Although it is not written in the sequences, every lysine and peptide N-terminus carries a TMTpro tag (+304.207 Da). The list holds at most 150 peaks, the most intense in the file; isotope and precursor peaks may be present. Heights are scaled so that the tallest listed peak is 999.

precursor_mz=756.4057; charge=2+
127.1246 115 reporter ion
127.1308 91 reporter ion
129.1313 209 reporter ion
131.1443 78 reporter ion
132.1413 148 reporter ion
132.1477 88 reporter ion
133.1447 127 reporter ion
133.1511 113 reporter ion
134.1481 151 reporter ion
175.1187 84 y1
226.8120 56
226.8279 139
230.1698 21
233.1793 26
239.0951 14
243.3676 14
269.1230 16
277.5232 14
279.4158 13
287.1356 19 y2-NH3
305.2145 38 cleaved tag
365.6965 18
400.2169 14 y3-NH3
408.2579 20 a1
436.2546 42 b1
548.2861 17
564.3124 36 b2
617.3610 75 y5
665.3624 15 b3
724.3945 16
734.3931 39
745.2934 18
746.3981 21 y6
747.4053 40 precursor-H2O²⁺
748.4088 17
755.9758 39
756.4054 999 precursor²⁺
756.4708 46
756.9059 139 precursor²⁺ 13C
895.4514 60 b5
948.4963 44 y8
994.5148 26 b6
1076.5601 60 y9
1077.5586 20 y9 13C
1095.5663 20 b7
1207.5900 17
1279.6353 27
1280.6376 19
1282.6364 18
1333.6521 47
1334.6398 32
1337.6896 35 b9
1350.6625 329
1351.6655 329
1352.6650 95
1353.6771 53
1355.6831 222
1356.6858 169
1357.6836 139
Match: MQTTEVTLER - high
PTMs: only the fixed ones; Elemental formula: C57[13C]7H111N15[15N]2O22S; Monoisotopic mass: 1510.7986 Da; Mass error: -1.1 ppm; Backbone bonds with an ion: 8 of 9; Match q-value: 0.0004; Protein: Uncharacterized protein (Bd2295, Q6MKT8); Position in protein: 1-10; Organism: Bdellovibrio bacteriovorus; Measured neutral mass: 1510.797 Da; Residues whose order the peaks leave open: L8-E9

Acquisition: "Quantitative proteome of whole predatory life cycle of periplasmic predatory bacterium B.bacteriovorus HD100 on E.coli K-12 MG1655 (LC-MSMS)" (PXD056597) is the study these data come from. The sample is from Bdellovibrio bacteriovorus HD100. Experimental condition: strain: HD100 and K-12 MG1655; material: cell pellet; genotype: wild type; medium: Ca/HEPES buffer. Protein cleavage by trypsin. The instrument was Orbitrap Fusion Lumos.